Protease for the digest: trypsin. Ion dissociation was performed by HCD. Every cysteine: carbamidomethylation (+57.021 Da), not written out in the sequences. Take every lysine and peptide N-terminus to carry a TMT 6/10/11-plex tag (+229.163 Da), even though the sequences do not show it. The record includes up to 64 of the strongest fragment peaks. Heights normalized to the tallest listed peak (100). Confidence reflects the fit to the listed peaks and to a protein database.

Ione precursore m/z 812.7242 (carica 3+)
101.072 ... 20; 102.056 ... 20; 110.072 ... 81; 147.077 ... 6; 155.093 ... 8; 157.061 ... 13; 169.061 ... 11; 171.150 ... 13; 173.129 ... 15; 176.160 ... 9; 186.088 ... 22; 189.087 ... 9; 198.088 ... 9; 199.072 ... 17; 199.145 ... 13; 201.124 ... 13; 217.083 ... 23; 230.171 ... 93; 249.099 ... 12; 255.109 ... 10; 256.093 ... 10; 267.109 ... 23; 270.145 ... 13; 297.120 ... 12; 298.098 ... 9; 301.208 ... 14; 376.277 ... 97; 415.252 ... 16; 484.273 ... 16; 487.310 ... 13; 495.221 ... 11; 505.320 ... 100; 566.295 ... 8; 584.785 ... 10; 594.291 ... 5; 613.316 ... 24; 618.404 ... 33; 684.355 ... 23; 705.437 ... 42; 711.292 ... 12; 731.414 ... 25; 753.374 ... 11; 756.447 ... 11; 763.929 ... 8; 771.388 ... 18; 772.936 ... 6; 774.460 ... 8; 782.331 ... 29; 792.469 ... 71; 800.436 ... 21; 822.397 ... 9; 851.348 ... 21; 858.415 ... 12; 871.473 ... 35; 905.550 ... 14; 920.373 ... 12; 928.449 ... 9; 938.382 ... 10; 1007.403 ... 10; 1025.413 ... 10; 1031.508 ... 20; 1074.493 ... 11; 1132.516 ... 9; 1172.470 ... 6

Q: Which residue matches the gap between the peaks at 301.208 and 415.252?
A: Gap 114.044: asparagine (N), residue mass 114.043.

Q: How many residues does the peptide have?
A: Number of residues: 19.

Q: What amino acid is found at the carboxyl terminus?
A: Lysine, written K.

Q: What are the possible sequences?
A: ANS(+79.97)EASSSEGQSSLSSLEK
Probability: 99%

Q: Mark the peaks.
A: 101.072 imm(Q), 102.056 imm(E), 173.129 SL-CO internal, 186.088 GQ internal, 189.087 SE-CO internal, 199.072 SE-H2O internal, 201.124 SL internal, 217.083 SE internal, 230.171 tag ion, 301.208 b1, 376.277 y1, 415.252 b2, 484.273 b3-H3PO4, 487.310 y2-H2O, 505.320 y2, 613.316 b4-H3PO4, 618.404 y3, 684.355 b5-H3PO4, 705.437 y4, 711.292 b4, 771.388 b6-H3PO4, 774.460 y5-H2O, 782.331 b5, 792.469 y5, 851.348 b6-H2O, 858.415 b7-H3PO4, 905.550 y6, 938.382 b7-H2O, 1025.413 b8-H2O, 1074.493 b9-H3PO4, 1172.470 b9

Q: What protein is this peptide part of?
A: Transcription factor Gibbin (Ahdc1, Q6PAL7), residues 1178 to 1196.

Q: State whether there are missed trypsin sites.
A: Count: 0.

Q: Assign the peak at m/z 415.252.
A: Ion b2 is the peak at m/z 415.252: the first 2 residues (AN), charge 1+.

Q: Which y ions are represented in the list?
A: y1, y2, y3, y4, y5 and y6.